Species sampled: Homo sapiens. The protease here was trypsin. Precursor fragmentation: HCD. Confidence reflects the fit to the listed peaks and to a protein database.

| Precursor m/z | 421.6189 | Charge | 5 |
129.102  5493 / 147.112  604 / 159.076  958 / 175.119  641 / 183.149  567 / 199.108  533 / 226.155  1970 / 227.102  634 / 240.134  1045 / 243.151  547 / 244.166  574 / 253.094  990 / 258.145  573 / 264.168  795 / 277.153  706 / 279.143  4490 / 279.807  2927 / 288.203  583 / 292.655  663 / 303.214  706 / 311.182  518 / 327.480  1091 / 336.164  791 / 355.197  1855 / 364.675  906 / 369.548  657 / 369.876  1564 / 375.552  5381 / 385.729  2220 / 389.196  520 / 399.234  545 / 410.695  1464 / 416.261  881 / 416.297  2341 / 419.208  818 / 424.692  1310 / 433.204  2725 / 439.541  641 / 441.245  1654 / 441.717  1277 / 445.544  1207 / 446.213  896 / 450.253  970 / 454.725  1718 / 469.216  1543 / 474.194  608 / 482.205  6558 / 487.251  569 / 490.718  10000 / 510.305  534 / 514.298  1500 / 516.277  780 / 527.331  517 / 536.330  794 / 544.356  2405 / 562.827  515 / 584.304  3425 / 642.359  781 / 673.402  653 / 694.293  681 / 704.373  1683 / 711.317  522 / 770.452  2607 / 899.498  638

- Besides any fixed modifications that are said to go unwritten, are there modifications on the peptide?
  Yes: carbamylation on the N-terminus.

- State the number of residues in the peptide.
  It has 17 residues.

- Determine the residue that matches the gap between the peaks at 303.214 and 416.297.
  They sit 113.083 apart, and that matches leucine or isoleucine (L/I) (residue mass 113.084).

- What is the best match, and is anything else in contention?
  (carb)-RRGEEGHDPKEPEQLRK
Conf.: very high, 99%

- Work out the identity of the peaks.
  490.718 is b8++ | 482.205 is b8-NH3++ | 129.102 is y1-H2O+ | 375.552 is y9+++ | 433.204 is b7++ | 770.452 is y6+ | 544.356 is y4+ | 416.297 is y3+ | 385.729 is y6++ | 226.155 is internal PK | 355.197 is internal PKE | 441.245 is y7-H2O++ | 514.298 is y8++ | 424.692 is b7-NH3++ | 445.544 is b11+++ | 327.480 is b8+++ | 240.134 is internal KE-H2O | 253.094 is internal HD | 450.253 is y7++ | 364.675 is b6++ | 264.168 is y4-NH3++ | 336.164 is b5++ | 303.214 is y2+ | 673.402 is y5+ | 899.498 is y7+ | 227.102 is internal EP | 147.112 is y1+ | 258.145 is internal KE | 199.108 is internal EP-CO | 711.317 is b6-NH3+ | 527.331 is y4-NH3+ | 562.827 is y9++

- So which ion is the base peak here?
  At m/z 490.718: b8++, corresponding to the first 8 residues (RRGEEGHD), charge 2+.

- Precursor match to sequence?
  That is an error of +0.5 ppm, since the calculated m/z is 421.6187.

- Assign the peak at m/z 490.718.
  The annotation at m/z 490.718 is b8++, which stands for the first 8 residues (RRGEEGHD), charge 2+.

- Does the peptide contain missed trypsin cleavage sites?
  n = 4; after R1, R2, K10 and R16.